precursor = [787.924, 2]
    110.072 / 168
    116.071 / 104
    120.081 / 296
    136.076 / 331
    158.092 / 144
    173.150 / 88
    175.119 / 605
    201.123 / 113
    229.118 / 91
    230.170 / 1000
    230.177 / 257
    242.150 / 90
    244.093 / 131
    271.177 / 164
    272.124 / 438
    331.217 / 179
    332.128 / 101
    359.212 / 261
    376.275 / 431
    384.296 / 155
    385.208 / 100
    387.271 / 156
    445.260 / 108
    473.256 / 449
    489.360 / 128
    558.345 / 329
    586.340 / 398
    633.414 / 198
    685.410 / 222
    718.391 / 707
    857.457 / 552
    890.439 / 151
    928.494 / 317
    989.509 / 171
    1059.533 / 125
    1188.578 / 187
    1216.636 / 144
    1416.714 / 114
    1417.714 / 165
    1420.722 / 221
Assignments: y1 +R 175.119, y3 +VL 387.271, y6 +AME 718.391, y8 +GD 890.439, y9 +V 989.509, y11 +NI 1216.636, b1 +(+229.16)-E 359.212, b2 +N 473.256, b3 +I 586.340, b4 +V 685.410, b6 +GD 857.457, b7 +A 928.494, b8 +M 1059.533, b9 +E 1188.578, y1-NH3 158.092, y2-NH3 271.177, a1 331.217, a2 445.260, a3 558.345, internal EV-CO 201.123, internal EV 229.118, internal GDA 244.093, internal VGD 272.124, internal AME 332.128, internal IVGD 385.208, cleaved tag 230.170
Top candidate: (+229.16)-ENIVGDAMEVLR (confident)
PTMs: a TMT 6/10/11-plex tag on the N-terminus
Molecular formula: C64[13C]4H116N17[15N]O22S
Calculated monoisotopic mass: 1573.8337 Da
Backbone bonds with an ion: 9 of 11
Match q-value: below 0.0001
Protein match: Probable E3 ubiquitin-protein ligase HERC4 (HERC4, Q5GLZ8)
Organism: Homo sapiens
Residues the ladder does not order: G5-D6, V10-L11

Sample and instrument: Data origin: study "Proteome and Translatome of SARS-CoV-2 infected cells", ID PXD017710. The sample derives from Homo sapiens. The sample: run type: fraction series; material: cells; fraction: 3. Digestion: trypsin. Fragmentation by HCD; spectra measured on Q Exactive HF.